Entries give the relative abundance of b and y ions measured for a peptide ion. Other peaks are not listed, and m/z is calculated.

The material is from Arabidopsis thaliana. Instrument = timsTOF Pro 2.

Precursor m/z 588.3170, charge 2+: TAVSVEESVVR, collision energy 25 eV
359.193 [46] [b4]
458.261 [48] [b5]
460.288 [51] [y4]
587.304 [31] [b6]
589.330 [30] [y5]
716.346 [35] [b7]
718.373 [40] [y6]
817.441 [43] [y7]
904.473 [100] [y8]
1001.515 [48] [b10]
1003.542 [23] [y9]
1074.579 [44] [y10]

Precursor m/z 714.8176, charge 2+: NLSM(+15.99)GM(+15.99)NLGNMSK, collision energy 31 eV
228.134 [27] [b2]
234.145 [72] [y2]
315.166 [33] [b3]
365.185 [30] [y3]
462.202 [33] [b4]
479.228 [19] [y4]
519.223 [20] [b5]
536.250 [100] [y5]
649.334 [45] [y6]
666.259 [13] [b6]
763.377 [25] [y7]
780.302 [11] [b7]
893.386 [62] [b8]
910.412 [20] [y8]
950.407 [27] [b9]
967.434 [23] [y9]
1064.450 [21] [b10]
1114.469 [49] [y10]
1195.490 [23] [b11]
1201.501 [44] [y11]
1282.522 [21] [b12]

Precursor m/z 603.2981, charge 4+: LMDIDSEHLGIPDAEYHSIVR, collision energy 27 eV
360.159 [57] [b3]
474.303 [35] [y4]
487.756 [51] [y8 2+]
593.796 [64] [y10 2+]
611.362 [65] [y5]
678.849 [83] [y12 2+]
735.391 [46] [y13 2+]
774.426 [5] [y6]
803.920 [56] [y14 2+]
911.958 [41] [y16 2+]
941.403 [43] [b8]
969.471 [100] [y17 2+]
974.505 [23] [y8]
1111.509 [45] [b10]
1186.585 [5] [y10]

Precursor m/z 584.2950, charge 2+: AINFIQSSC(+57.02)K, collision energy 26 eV
481.208 [38] [y4]
609.266 [14] [y5]
722.350 [42] [y6]
869.419 [100] [y7]
983.461 [85] [y8]

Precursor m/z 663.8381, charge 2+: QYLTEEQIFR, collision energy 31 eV
435.271 [71] [y3]
563.330 [64] [y4]
821.415 [100] [y6]
922.463 [77] [y7]
1035.547 [88] [y8]

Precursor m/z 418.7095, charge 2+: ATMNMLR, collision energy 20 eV
288.203 [37] [y2]
419.243 [65] [y3]
533.286 [64] [y4]
664.327 [100] [y5]
765.375 [54] [y6]

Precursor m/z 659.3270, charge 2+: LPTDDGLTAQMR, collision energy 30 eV
505.255 [83] [y4]
542.246 [61] [b5]
599.267 [78] [b6]
606.303 [49] [y5]
776.408 [61] [y7]
884.436 [100] [b9]
891.435 [61] [y8]
1006.462 [16] [y9]
1012.495 [76] [b10]
1107.510 [52] [y10]
1143.535 [30] [b11]
1204.563 [7] [y11]

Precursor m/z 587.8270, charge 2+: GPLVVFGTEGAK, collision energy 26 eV
367.234 [96] [b4]
466.302 [68] [b5]
562.283 [100] [y6]
709.352 [19] [y7]
808.420 [77] [y8]
907.488 [39] [y9]
1020.572 [38] [y10]

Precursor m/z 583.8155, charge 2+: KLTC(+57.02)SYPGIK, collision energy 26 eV
317.218 [73] [y3]
414.271 [100] [y4]
590.297 [68] [b5]
664.366 [96] [y6]
824.397 [88] [y7]
907.434 [30] [b8]
925.445 [69] [y8]
1038.529 [61] [y9]